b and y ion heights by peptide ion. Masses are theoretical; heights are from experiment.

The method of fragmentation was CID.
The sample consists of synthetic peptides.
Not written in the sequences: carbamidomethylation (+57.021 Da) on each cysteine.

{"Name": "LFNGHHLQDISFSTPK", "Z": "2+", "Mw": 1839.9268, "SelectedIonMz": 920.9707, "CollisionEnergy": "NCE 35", "mz": [261.16, 345.21, 375.20, 432.22, 432.25, 474.25, 568.30, 569.28, 579.31, 631.82, 636.83, 666.35, 705.35, 705.36, 706.34, 733.87, 748.87, 779.43, 790.89, 819.43, 894.46, 947.48, 1022.52, 1062.51, 1135.60, 1175.60, 1262.63, 1272.66, 1409.70, 1409.72, 1466.74, 1496.73, 1580.78, 1597.78, 1694.83], "abundance": [9, 87, 9, 92, 92, 5, 4, 368, 124, 80, 131, 429, 404, 404, 505, 279, 48, 983, 584, 498, 753, 229, 600, 911, 855, 511, 114, 1000, 282, 282, 64, 91, 347, 246, 2], "assignment": ["b2", "y3", "b3", "b4", "y4", "b8^2", "y10^2", "b5", "y5", "b11^2", "y11^2", "y6", "b12^2", "y12^2", "b6", "y13^2", "b13^2", "y7", "y14^2", "b7", "y8", "b8", "y9", "b9", "y10", "b10", "b11", "y11", "b12", "y12", "y13", "b13", "y14", "b14", "b15"]}

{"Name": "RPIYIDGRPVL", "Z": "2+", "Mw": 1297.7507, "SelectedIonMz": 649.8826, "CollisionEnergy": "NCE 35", "mz": [231.17, 254.16, 271.18, 322.20, 328.22, 367.25, 379.71, 385.23, 408.22, 484.32, 486.27, 523.31, 530.31, 534.80, 541.35, 571.83, 584.34, 643.39, 656.37, 758.42, 769.46, 815.44, 932.52, 971.54, 1045.60, 1068.59, 1142.66, 1167.66], "abundance": [21, 23, 7, 8, 59, 11, 1, 14, 10, 54, 189, 9, 47, 131, 921, 88, 1000, 25, 21, 828, 12, 20, 57, 29, 31, 5, 95, 14], "assignment": ["y2", "b2", "y5^2", "b5^2", "y3", "b3", "b6^2", "y7^2", "b7^2", "y4", "b8^2", "y9^2", "b4", "b9^2", "y5", "y10^2", "b10^2", "b5", "y6", "b6", "y7", "b7", "y8", "b8", "y9", "b9", "y10", "b10"]}

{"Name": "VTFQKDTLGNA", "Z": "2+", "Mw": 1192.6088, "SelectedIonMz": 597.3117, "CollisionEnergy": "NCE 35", "mz": [201.12, 204.10, 261.12, 348.19, 360.19, 374.20, 410.71, 423.72, 467.26, 475.25, 476.25, 495.77, 497.25, 547.78, 552.79, 590.28, 604.35, 718.37, 719.37, 820.42, 846.43, 933.50, 990.53, 993.50, 1094.55, 1104.57], "abundance": [97, 42, 114, 13, 1, 91, 4, 3, 35, 60, 198, 20, 1000, 123, 444, 31, 28, 300, 119, 146, 155, 437, 180, 328, 21, 7], "assignment": ["b2", "y2", "y3", "b3", "b6^2", "y4", "b7^2", "y8^2", "b8^2", "y5", "b4", "b9^2", "y9^2", "y10^2", "b10^2", "y6", "b5", "y7", "b6", "b7", "y8", "b8", "b9", "y9", "y10", "b10"]}

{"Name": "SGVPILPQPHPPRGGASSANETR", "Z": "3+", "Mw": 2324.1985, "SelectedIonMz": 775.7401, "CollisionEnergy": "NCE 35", "mz": [244.13, 276.17, 339.16, 341.18, 405.21, 454.27, 475.22, 519.25, 553.27, 562.32, 567.35, 590.29, 601.80, 610.84, 650.32, 664.40, 677.32, 688.89, 718.85, 764.35, 767.38, 781.43, 792.46, 824.95, 831.41, 835.39, 868.47, 879.94, 889.51, 892.41, 903.98, 936.48, 949.43, 993.02, 1025.53, 1026.57, 1041.55, 1091.08, 1105.53, 1123.63, 1202.59, 1299.64, 1436.70, 1490.82, 1806.96], "abundance": [7, 21, 2, 6, 2, 21, 3, 3, 12, 4, 88, 7, 8, 6, 158, 5, 11, 30, 40, 48, 107, 2, 8, 5, 14, 4, 16, 1000, 10, 5, 42, 151, 13, 24, 85, 61, 364, 8, 4, 1, 1, 4, 1, 1, 1], "assignment": ["b3", "y2", "y6^2", "b4", "y3", "b5", "y10^2", "y4", "y11^2", "b11^2", "b6", "y5", "y12^2", "b12^2", "y13^2", "b7", "y6", "b13^2", "y14^2", "y7", "y15^2", "b16^2", "b8", "b17^2", "y16^2", "y8", "b18^2", "y17^2", "b9", "y9", "b19^2", "y18^2", "y10", "y19^2", "b21^2", "b10", "y20^2", "y21^2", "y11", "b11", "y12", "y13", "y14", "b15", "b19"]}

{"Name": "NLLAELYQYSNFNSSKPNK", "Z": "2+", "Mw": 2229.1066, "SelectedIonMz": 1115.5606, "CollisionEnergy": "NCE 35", "mz": [341.22, 358.21, 412.26, 486.30, 518.26, 541.30, 561.78, 573.34, 643.31, 654.38, 660.37, 707.34, 774.41, 788.87, 817.45, 845.42, 909.94, 921.48, 936.96, 945.46, 945.50, 985.49, 1002.00, 1035.52, 1042.51, 1058.54, 1108.57, 1122.55, 1195.60, 1285.62, 1309.64, 1413.68, 1456.71, 1570.75, 1576.74, 1657.79, 1689.82, 1744.82, 1818.87, 1872.91, 1889.90, 1969.97], "abundance": [158, 417, 68, 245, 14, 203, 3, 102, 45, 331, 260, 41, 450, 52, 245, 261, 94, 493, 77, 590, 590, 27, 239, 507, 85, 115, 17, 272, 117, 1000, 57, 629, 269, 102, 775, 106, 260, 65, 131, 345, 144, 4], "assignment": ["b3", "y3", "b4", "y4", "y9^2", "b5", "y10^2", "y5", "y11^2", "b6", "y6", "y12^2", "y7", "y13^2", "b7", "y14^2", "y15^2", "y8", "b16^2", "y16^2", "b8", "b17^2", "y17^2", "y9", "b18^2", "y18^2", "b9", "y10", "b10", "y11", "b11", "y12", "b12", "b13", "y13", "b14", "y14", "b15", "y15", "b16", "y16", "b17"]}

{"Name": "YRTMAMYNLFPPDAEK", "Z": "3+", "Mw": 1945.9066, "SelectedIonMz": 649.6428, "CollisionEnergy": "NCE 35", "mz": [211.11, 276.16, 280.14, 312.15, 320.17, 328.67, 347.19, 377.67, 402.20, 421.22, 458.74, 459.20, 462.22, 515.76, 516.23, 552.26, 559.27, 572.77, 597.30, 623.30, 646.30, 656.33, 698.33, 743.35, 754.34, 763.85, 800.87, 803.39, 814.38, 836.39, 892.43, 900.91, 916.48, 917.40, 1030.52, 1031.44, 1144.53, 1193.58, 1291.60], "abundance": [10, 26, 18, 21, 19, 176, 24, 15, 213, 59, 51, 29, 44, 49, 160, 83, 920, 591, 105, 109, 6, 1000, 27, 82, 65, 40, 36, 730, 59, 171, 30, 90, 188, 184, 15, 73, 113, 4, 60], "assignment": ["b3^2", "y2", "y5^2", "b5^2", "b2", "y6^2", "y3", "b6^2", "y7^2", "b3", "y8^2", "b7^2", "y4", "y9^2", "b8^2", "b4", "y5", "b9^2", "y10^2", "b5", "b10^2", "y6", "y12^2", "b12^2", "b6", "y13^2", "b13^2", "y7", "y14^2", "b14^2", "y15^2", "b15^2", "y8", "b7", "y9", "b8", "b9", "y10", "b10"]}

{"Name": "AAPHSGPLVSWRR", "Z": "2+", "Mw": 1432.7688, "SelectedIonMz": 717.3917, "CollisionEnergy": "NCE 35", "mz": [240.13, 261.13, 331.22, 366.20, 377.19, 408.75, 457.27, 459.25, 464.23, 485.78, 517.30, 521.25, 529.30, 552.29, 597.83, 604.33, 618.30, 630.34, 646.35, 681.87, 703.40, 731.38, 816.48, 830.45, 913.54, 917.48, 970.56, 1057.59, 1103.56, 1194.65, 1259.66, 1291.70, 1362.74], "abundance": [5, 6, 8, 1, 47, 2, 6, 9, 52, 29, 34, 24, 69, 15, 17, 81, 9, 45, 1000, 115, 47, 23, 4, 84, 56, 27, 113, 84, 36, 30, 224, 3, 3], "assignment": ["b3", "b6^2", "y2", "b8^2", "b4", "y6^2", "y7^2", "b10^2", "b5", "y8^2", "y3", "b6", "y9^2", "b11^2", "y10^2", "y4", "b7", "b12^2", "y11^2", "y12^2", "y5", "b8", "y6", "b9", "y7", "b10", "y8", "y9", "b11", "y10", "b12", "y11", "y12"]}

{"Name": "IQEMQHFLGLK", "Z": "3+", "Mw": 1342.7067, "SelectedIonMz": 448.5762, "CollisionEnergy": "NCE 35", "mz": [147.11, 159.11, 242.15, 260.20, 289.19, 317.22, 357.72, 371.19, 384.18, 430.30, 457.71, 487.27, 502.23, 514.26, 542.77, 551.79, 577.37, 599.31, 615.82, 630.29, 714.43, 767.35, 842.49, 914.42, 973.53, 1027.50, 1084.52, 1102.57], "abundance": [17, 2, 215, 11, 2, 30, 43, 46, 42, 80, 10, 92, 13, 7, 574, 1000, 74, 36, 431, 12, 54, 5, 15, 3, 7, 1, 9, 1], "assignment": ["y1", "y3^2", "b2", "y2", "y5^2", "y3", "y6^2", "b3", "b6^2", "y4", "b7^2", "y8^2", "b4", "b8^2", "b9^2", "y9^2", "y5", "b10^2", "y10^2", "b5", "y6", "b6", "y7", "b7", "y8", "b8", "b9", "y9"]}